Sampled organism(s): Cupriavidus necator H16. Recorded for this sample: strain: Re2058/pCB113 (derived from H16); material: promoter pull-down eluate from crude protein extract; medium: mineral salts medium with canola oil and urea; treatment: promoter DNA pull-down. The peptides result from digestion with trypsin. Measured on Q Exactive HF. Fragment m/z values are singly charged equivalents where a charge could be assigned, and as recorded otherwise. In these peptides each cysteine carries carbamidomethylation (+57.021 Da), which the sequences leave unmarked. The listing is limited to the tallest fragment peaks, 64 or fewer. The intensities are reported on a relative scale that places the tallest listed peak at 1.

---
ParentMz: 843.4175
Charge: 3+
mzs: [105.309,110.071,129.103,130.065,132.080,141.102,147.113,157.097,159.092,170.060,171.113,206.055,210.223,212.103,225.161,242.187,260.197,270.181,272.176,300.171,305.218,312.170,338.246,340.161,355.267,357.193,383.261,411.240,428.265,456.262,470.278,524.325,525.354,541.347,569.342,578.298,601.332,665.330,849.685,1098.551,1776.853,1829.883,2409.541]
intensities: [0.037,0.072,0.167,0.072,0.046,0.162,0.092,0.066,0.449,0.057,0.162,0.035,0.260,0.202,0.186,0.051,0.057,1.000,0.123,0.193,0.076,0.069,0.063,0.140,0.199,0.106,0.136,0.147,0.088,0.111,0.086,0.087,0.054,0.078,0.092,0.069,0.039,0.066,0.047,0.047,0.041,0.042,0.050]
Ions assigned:
| m/z | ion |
|---|---|
| 270.181 | b3 |
| 159.092 | imm. W |
| 212.103 | internal PN |
| 355.267 | a4 |
| 300.171 | internal LW |
| 129.103 | y1-H2O |
| 171.113 | b2 |
| 340.161 | internal PNQ |
| 383.261 | b4 |
| 272.176 | internal LW-CO |
| 456.262 | internal GVLW |
| 147.113 | y1 |
| 569.342 | b5 |
| 541.347 | a5 |
| 110.071 | imm. H |
| 578.298 | y6 |
| 665.330 | y7 |
| 157.097 | internal GV |
| 260.197 | y2 |
| 242.187 | a3 |
| 601.332 | y7-CH4SO |
Candidate sequences:
#1 LGVLWPNQSSQGVHM[+15.9949]NVSGGGM[+15.9949]LK (0.90)
Modified residues: oxidation on M15 and oxidation on M22 | Elemental formula: C108H174N32O34S2 | Intensity explained: 66% | Bonds covered: 8 of 23 | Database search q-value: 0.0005 | Species: Cupriavidus necator